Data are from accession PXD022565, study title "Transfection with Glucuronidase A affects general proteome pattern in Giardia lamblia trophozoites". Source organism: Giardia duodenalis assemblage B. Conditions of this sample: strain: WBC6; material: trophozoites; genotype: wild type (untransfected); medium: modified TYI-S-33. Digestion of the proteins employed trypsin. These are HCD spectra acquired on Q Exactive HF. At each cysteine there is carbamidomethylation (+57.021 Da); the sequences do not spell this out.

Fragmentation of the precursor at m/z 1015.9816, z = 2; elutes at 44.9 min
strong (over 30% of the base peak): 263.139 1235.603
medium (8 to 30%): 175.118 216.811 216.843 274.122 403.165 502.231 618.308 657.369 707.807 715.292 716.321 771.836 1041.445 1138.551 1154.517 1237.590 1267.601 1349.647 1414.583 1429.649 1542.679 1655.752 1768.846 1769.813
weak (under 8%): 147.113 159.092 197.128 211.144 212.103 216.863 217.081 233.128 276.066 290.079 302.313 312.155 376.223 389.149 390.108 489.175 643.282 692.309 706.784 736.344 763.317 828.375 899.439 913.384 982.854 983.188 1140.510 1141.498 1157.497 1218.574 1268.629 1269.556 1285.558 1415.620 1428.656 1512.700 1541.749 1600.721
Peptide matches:
* ICEVPHGSYNQEQIIPF, confident
Molecular formula: C91H135N23O28S | Calculated mass: 2029.9568 Da | Intensity explained: 44% | Bond coverage: 10 of 16 | Protein match: Aminoacyl-histidine dipeptidase (QR46_3113, A0A132NS03) | Organism: Giardia duodenalis | Precursor neutral mass: 2029.949 Da | Termini: one end was not made by the enzyme | Order not fixed by the main ion series: I1-C2, P5-H6, G7-N10, P16-F17
What each peak is:
int(VP) 197.128
int(IP) 211.144
y2+ 263.139
b2+ 274.122
int(CE) 290.079
y3+ 376.223
int(CEV) 389.149
b3+ 403.165
b4+ 502.231
b11++ 643.282
b12++ 707.807
b6+ 736.344
b13-NH3++ 763.317
b13++ 771.836
b14++ 828.375
b10+ 1157.497
b11+ 1285.558
b12+ 1414.583
y13-NH3+ 1512.700
b13+ 1542.679
b14+ 1655.752
b15+ 1768.846